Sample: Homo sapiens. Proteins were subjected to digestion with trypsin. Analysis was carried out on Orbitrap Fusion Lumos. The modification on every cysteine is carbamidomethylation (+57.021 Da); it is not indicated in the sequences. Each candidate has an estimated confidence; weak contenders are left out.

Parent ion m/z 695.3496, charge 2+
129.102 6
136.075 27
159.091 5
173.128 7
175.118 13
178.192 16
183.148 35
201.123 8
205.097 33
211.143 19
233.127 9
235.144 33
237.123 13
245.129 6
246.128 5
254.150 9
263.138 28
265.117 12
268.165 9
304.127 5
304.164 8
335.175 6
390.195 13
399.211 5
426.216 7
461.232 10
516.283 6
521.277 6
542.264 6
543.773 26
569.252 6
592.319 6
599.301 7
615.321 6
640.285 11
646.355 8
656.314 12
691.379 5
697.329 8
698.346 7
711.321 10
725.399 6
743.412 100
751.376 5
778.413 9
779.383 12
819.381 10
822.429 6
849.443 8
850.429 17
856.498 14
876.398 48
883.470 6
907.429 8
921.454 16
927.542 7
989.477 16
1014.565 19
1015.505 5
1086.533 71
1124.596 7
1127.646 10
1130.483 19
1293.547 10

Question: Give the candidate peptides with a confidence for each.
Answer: FGVPLGYGGPHAAF (prob. 0.99)

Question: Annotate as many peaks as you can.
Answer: immonium Y 136.075; b2+ 205.097; y2+ 237.123; GVP internal 254.150; PLG internal 268.165; b3+ 304.164; y5+ 542.264; y11++ 543.773; y6+ 599.301; y7+ 656.314; y8+ 819.381; y9+ 876.398; y10+ 989.477; y11+ 1086.533

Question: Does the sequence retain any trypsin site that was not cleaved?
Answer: None.

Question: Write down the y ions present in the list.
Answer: y2, y5, y6, y7, y8, y9, y10 and y11.

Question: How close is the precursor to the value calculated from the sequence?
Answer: Error -2.2 ppm vs. calculated m/z 695.3511.

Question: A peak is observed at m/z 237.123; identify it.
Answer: m/z 237.123 is assigned as y2+, that is, the last 2 residues (AF), charge 1+.